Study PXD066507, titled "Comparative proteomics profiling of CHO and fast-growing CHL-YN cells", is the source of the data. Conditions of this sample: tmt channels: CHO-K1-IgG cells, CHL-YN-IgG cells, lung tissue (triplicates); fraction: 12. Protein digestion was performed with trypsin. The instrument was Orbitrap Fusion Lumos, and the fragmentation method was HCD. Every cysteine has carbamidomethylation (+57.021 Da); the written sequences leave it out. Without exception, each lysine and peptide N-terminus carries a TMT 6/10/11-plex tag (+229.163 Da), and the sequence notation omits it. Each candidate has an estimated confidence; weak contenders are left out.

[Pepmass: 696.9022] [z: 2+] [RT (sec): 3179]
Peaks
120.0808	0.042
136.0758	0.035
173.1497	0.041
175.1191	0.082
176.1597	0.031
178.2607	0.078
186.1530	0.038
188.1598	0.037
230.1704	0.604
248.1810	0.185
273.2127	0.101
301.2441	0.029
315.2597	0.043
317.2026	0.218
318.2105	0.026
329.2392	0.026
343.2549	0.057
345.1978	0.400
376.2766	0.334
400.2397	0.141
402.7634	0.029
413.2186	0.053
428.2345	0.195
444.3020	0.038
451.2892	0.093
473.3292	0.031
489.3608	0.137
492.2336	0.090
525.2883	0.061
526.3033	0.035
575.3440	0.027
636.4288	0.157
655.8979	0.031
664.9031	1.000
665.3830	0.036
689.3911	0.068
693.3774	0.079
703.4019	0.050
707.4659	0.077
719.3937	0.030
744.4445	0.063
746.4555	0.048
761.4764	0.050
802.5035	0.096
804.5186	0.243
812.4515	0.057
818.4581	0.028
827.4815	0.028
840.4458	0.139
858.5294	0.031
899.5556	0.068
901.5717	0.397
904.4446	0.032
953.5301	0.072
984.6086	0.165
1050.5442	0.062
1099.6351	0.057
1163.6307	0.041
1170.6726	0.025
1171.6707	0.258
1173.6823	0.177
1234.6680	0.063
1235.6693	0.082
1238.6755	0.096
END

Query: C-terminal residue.
That is lysine (K).

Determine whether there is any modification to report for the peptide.
Yes, the peptide is modified: oxidation on M2.

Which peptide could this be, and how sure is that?
1. DM[+15.9949]PPAFIK [very high, 99%]

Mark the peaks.
376.28 is y_1 | 489.36 is y_2 | 636.43 is y_3 | 707.47 is y_4 | 804.52 is y_5 | 402.76 is y_5^2 | 901.57 is y_6 | 451.29 is y_6^2 | 345.20 is b_1 | 492.23 is b_2 | 904.44 is b_6 | 984.61 is y_7-64 | 428.23 is b_2-64 | 525.29 is b_3-64 | 693.38 is b_5-64 | 840.45 is b_6-64 | 953.53 is b_7-64 | 317.20 is a_1 | 664.90 is parent-64^2 | 413.22 is internal-PPAF | 526.30 is internal-PPAFI | 120.08 is immonium F | 230.17 is tag ion

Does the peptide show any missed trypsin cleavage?
No.

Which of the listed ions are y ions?
y1, y2, y3, y4, y5 and y6.

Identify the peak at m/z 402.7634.
That peak, m/z 402.7634, is y_5^2: the last 5 residues (PAFIK), charge 2+.

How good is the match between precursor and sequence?
Calculation gives m/z 696.9017, hence an error of +0.7 ppm.